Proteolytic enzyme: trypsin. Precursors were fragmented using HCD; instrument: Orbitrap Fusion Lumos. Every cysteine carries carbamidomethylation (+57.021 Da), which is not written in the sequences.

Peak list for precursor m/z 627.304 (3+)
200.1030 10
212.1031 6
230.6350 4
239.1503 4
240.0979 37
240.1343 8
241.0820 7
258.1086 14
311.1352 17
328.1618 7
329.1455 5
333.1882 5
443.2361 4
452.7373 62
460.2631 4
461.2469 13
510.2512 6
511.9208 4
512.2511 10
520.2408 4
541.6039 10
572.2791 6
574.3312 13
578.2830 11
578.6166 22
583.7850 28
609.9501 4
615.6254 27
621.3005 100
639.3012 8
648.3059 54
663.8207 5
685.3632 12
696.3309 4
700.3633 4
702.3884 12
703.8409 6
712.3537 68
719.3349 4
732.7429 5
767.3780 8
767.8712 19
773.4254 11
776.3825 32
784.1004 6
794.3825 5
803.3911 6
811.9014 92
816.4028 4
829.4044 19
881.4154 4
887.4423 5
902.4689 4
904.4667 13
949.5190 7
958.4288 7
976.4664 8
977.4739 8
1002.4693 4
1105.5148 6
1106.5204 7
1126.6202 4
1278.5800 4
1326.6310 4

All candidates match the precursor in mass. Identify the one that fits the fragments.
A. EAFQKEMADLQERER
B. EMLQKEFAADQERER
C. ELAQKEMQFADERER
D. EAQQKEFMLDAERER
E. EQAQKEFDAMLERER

Final answer: E, EQAQKEFDAMLERER.

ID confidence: 99%
Peak assignments:
* 200.1030 = internal QA
* 230.6350 = y(3)^2
* 240.0979 = b(2)-H2O
* 241.0820 = b(2)-NH3
* 258.1086 = b(2)
* 311.1352 = b(3)-H2O
* 328.1618 = internal QAQ
* 329.1455 = b(3)
* 443.2361 = y(3)-NH3
* 452.7373 = y(7)^2
* 460.2631 = y(3)
* 510.2512 = y(8)^2
* 520.2408 = internal KEFD
* 541.6039 = y(13)^3
* 572.2791 = y(4)-NH3
* 583.7850 = y(9)^2
* 621.3005 = p-H2O^3
* 639.3012 = y(10)-H2O^2
* 648.3059 = y(10)^2
* 685.3632 = y(5)-NH3
* 696.3309 = b(6)-H2O
* 702.3884 = y(5)
* 703.8409 = y(11)-NH3^2
* 712.3537 = y(11)^2
* 767.3780 = y(12)-H2O^2
* 767.8712 = y(12)-NH3^2
* 776.3825 = y(12)^2
* 803.3911 = y(13)-NH3^2
* 811.9014 = y(13)^2
* 816.4028 = y(6)-NH3
* 887.4423 = y(7)-NH3
* 904.4667 = y(7)
* 958.4288 = b(8)-H2O
* 1002.4693 = y(8)-NH3
* 1278.5800 = y(10)-NH3
Probable second peptide in the scan: IVRSDEEFEAQIQSAR/3 at m/z 626.65, with y(3) 333.1882, y(4) 461.2469, y(5) 574.3312, b(6) 700.3633, y(7) 773.4254, b(7) 829.4044, y(8) 902.4689, b(9) 1105.5148